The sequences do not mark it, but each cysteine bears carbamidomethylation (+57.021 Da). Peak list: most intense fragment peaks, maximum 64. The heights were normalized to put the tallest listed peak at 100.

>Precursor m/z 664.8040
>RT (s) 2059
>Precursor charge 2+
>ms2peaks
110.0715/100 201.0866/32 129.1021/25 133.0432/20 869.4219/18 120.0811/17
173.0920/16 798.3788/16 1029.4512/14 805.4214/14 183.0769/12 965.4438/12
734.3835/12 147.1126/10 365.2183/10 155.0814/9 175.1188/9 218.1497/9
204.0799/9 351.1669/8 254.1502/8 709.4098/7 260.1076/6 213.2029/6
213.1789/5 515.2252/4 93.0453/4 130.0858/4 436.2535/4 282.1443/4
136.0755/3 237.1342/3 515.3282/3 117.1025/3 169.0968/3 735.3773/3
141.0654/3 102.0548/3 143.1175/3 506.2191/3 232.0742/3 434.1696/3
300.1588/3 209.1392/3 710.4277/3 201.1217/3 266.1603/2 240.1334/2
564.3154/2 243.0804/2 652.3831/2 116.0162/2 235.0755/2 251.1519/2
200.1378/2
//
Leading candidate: EAVCASM[Oxidation]QAFAK (99%)
PTMs: oxidation on M7
Formula: C55H89N15O19S2
Calculated mass: 1327.5901 Da
Mass error: +2.5 ppm
Cleavages seen: 9 of 11
From protein: C1q domain-containing protein (DPMN_144285, A0A9D4GEL6)
Position in protein: 82-93
Protein's organism: Dreissena polymorpha
Stretches of unproven order: E1-A2, S6-M7
Annotation: 102.0548 a(1), 120.0811 imm F, 129.1021 y(1)-H2O, 130.0858 y(1)-NH3, 133.0432 imm C(cam), 147.1126 y(1), 173.0920 a(2), 183.0769 b(2)-H2O, 200.1378 y(2)-H2O, 201.0866 b(2), 201.1217 y(2)-NH3, 218.1497 y(2), 282.1443 b(3)-H2O, 300.1588 b(3), 365.2183 y(3), 434.1696 internal ASM[Oxidation]Q, 436.2535 y(4), 506.2191 y(9)-H2O^2, 515.2252 y(9)^2, 564.3154 y(5), 734.3835 y(7)-CH4SO, 798.3788 y(7), 805.4214 y(8)-CH4SO, 869.4219 y(8), 965.4438 y(9)-CH4SO, 1029.4512 y(9)

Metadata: Sample source (organism): Dreissena polymorpha. Proteins were proteolysed with trypsin. Spectrometer: Q Exactive HF.